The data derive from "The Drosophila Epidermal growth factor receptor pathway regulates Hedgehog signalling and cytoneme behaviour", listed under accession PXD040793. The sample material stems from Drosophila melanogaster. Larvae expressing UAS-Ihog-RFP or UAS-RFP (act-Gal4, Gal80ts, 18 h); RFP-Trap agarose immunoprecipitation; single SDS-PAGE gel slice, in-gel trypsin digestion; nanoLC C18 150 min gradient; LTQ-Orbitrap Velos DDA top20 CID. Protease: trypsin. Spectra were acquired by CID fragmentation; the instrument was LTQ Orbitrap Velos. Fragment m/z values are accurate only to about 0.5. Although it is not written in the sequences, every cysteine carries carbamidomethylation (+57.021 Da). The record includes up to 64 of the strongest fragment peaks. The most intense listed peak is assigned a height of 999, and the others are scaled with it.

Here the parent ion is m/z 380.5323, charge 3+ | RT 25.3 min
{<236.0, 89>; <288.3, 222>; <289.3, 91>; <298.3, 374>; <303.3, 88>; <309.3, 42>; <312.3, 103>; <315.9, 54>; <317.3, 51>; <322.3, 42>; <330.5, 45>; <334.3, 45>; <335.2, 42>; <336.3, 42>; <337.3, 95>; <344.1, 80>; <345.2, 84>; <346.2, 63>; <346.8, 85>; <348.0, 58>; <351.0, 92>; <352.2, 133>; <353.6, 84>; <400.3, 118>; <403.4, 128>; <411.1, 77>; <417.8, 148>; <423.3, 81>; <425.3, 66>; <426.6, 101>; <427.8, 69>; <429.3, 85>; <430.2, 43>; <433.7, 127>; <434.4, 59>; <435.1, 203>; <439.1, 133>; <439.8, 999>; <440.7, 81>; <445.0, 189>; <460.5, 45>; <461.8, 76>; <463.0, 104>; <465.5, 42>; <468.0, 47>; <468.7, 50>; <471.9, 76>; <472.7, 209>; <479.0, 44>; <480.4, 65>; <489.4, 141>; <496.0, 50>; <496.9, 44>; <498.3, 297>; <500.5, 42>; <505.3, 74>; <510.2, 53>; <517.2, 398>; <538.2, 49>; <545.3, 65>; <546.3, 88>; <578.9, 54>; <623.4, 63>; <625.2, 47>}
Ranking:
1) GSEHVINDIR (firm, 99%)
Error: +1.7 ppm; Backbone bonds with an ion: 4 of 9; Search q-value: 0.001; Measured neutral mass: 1138.575 Da; Order taken from the database: G1-S2, E3-I6, I9-R10
Peaks accounted for:
{<236.0, 89> ?; <288.3, 222> y2; <289.3, 91> ?; <298.3, 374> ?; <303.3, 88> ?; <309.3, 42> ?; <312.3, 103> b6^2; <315.9, 54> ?; <317.3, 51> ?; <322.3, 42> ?; <330.5, 45> ?; <334.3, 45> ?; <335.2, 42> ?; <336.3, 42> ?; <337.3, 95> ?; <344.1, 80> ?; <345.2, 84> ?; <346.2, 63> ?; <346.8, 85> ?; <348.0, 58> ?; <351.0, 92> ?; <352.2, 133> ?; <353.6, 84> ?; <400.3, 118> ?; <403.4, 128> y3; <411.1, 77> ?; <417.8, 148> ?; <423.3, 81> ?; <425.3, 66> ?; <426.6, 101> ?; <427.8, 69> ?; <429.3, 85> ?; <430.2, 43> ?; <433.7, 127> ?; <434.4, 59> ?; <435.1, 203> ?; <439.1, 133> ?; <439.8, 999> ?; <440.7, 81> ?; <445.0, 189> ?; <460.5, 45> ?; <461.8, 76> ?; <463.0, 104> ?; <465.5, 42> ?; <468.0, 47> ?; <468.7, 50> ?; <471.9, 76> ?; <472.7, 209> ?; <479.0, 44> ?; <480.4, 65> ?; <489.4, 141> ?; <496.0, 50> ?; <496.9, 44> ?; <498.3, 297> y8^2; <500.5, 42> ?; <505.3, 74> ?; <510.2, 53> ?; <517.2, 398> y4; <538.2, 49> ?; <545.3, 65> ?; <546.3, 88> ?; <578.9, 54> ?; <623.4, 63> b6; <625.2, 47> ?}